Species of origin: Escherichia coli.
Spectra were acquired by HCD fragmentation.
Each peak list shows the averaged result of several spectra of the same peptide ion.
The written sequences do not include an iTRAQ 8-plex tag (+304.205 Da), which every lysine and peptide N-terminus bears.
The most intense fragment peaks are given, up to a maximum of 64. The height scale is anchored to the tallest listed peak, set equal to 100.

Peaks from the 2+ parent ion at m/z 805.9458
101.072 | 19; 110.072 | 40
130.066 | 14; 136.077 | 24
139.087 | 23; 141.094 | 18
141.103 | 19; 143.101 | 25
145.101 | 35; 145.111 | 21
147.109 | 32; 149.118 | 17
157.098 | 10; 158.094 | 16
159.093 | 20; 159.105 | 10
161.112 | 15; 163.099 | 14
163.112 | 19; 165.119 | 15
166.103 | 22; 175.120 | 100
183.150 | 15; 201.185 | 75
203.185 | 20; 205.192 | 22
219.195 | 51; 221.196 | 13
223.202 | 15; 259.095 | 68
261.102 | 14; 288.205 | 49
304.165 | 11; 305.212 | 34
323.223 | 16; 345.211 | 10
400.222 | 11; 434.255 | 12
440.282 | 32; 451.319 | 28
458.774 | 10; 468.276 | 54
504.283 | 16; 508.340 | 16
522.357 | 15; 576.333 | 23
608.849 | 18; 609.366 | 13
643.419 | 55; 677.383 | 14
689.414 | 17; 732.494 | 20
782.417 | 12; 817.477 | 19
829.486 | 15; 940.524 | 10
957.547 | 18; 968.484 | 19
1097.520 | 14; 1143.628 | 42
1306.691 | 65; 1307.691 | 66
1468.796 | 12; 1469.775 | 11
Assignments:
m/z 175.12: y1 +R
m/z 304.17: y2 +E
m/z 643.42: y5 +LLL
m/z 829.49: y7 +AD
m/z 957.55: y8 +Q
m/z 1143.63: y9 +W
m/z 468.28: b1 +Y
m/z 782.42: b3 +WQ
m/z 968.48: b5 +AD
m/z 158.09: y1-NH3
m/z 400.22: y3-NH3
m/z 940.52: y8-NH3
m/z 440.28: a1
m/z 101.07: immonium Q
m/z 136.08: immonium Y
m/z 159.09: immonium W
m/z 305.21: intact tag
Candidate peptides:
- YWQADLLLER 99%
Molecular formula: C68[13C]7H115N18[15N]O20
Monoisotopic mass: 1609.8771 Da
Bonds covered: 6 of 9